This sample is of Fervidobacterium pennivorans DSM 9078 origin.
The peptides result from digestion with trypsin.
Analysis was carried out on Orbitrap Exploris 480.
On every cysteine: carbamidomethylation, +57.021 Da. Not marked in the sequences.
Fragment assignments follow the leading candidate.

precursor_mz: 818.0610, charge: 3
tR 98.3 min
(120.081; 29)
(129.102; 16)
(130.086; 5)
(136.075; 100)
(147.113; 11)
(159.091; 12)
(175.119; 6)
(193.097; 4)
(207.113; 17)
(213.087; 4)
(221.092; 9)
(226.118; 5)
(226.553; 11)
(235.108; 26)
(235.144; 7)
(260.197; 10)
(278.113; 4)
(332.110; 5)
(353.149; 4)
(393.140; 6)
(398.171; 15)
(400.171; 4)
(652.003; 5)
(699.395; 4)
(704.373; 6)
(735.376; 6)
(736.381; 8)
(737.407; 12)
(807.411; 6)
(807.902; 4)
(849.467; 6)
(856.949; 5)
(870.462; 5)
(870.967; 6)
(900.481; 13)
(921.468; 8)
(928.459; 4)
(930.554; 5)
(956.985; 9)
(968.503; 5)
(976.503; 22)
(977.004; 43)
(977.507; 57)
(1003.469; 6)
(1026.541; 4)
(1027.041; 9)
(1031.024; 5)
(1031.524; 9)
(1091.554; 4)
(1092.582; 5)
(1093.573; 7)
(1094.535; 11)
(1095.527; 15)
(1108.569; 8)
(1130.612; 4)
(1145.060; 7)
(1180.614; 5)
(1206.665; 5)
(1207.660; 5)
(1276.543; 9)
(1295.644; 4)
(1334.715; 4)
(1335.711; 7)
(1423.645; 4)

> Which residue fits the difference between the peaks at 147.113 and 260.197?
Taking the difference yields 113.084, in agreement with leucine or isoleucine (L/I), residue mass 113.084.

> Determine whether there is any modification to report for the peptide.
No modification to report.

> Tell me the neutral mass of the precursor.
2451.161 Da, which is the difference m/z − 1.00728 multiplied by 3.

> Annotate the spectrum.
147.113 y1+ +K
260.197 y2+ +L
807.411 y13++
856.949 y14++ +V
921.468 y15++ +E
956.985 y16++ +A
1145.060 y20++
221.092 b2+ +YG
278.113 b3+ +G
393.140 b4+ +D
129.102 y1-H2O+
130.086 y1-NH3+
193.097 a2+
120.081 immonium F
136.075 immonium Y

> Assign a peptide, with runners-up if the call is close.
{"YGGDFAEVFVEDRYSTNIELK": "secure, 99%"}

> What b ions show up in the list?
b2, b3 and b4.

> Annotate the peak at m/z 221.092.
The ion at m/z 221.092 is b2+, corresponding to the first 2 residues (YG), charge 1+.

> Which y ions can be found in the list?
y1, y2, y13, y14, y15, y16 and y20.

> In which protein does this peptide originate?
Zn-dependent protease-like protein (Ferpe_1909, H9UEL5), residues 20 to 40.